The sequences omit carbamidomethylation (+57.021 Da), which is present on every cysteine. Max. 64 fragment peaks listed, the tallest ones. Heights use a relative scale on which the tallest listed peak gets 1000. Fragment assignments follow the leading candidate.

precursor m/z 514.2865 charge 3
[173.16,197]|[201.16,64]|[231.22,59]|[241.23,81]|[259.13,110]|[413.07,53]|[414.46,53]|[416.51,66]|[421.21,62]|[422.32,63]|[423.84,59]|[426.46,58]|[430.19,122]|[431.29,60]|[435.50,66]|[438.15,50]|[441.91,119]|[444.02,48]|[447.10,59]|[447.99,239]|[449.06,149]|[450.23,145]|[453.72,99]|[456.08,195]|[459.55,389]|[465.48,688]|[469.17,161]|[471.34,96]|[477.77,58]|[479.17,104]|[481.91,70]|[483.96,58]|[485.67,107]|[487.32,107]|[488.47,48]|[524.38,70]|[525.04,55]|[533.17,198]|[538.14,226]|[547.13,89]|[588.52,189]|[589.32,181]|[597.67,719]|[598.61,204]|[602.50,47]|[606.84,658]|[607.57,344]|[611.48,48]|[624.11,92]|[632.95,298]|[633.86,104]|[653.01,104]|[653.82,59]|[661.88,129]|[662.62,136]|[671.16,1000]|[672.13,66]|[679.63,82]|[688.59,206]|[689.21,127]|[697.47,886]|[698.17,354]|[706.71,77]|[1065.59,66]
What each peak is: y7^2 (423.84) | y10^2 +HTQ (606.84) | y11^2 +K (671.16) | y12^3 +L (485.67) | b2 +SL (201.16) | b7^2 (426.46) | b9^2 +KL (547.13) | b10^2 +T (597.67) | b11^2 +A (632.95) | b12^2 +E (697.47) | b12^3 (465.48) | y2-H2O (259.13) | y11-H2O^2 (661.88) | b10-H2O^2 (588.52) | b11-H2O^2 (624.11) | b12-H2O^2 (688.59) | a2 (173.16) | y9^2 or b9-H2O^2 (538.14)
Best match: SLKHTQRKLTAEE
Estimated probability: 99%
Mods: none; Elemental formula: C65H113N21O22; Calculated mass: 1539.8369 Da; Precursor error: +0.5 ppm; Cleavages seen: 9 of 12; Protein match: Large ribosomal subunit protein uL18A (rpl501, P52822); Residues: 267-279; Organism: Schizosaccharomyces pombe; Neutral mass: 1539.838 Da; Order not shown by the fragments: H4-Q6, K8-L9

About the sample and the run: The specimen is from Schizosaccharomyces pombe OY26. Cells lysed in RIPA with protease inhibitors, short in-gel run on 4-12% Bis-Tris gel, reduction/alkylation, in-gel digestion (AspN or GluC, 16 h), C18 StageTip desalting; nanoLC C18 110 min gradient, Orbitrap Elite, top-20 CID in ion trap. Sample details: strain: oy26; material: whole cell lysate; extract: in-gel digest with GluC. Proteolysis was carried out with Glu-C. Spectra were acquired by CID fragmentation; the instrument was LTQ Orbitrap Elite. The fragment scans are low resolution (about ±0.5 m/z).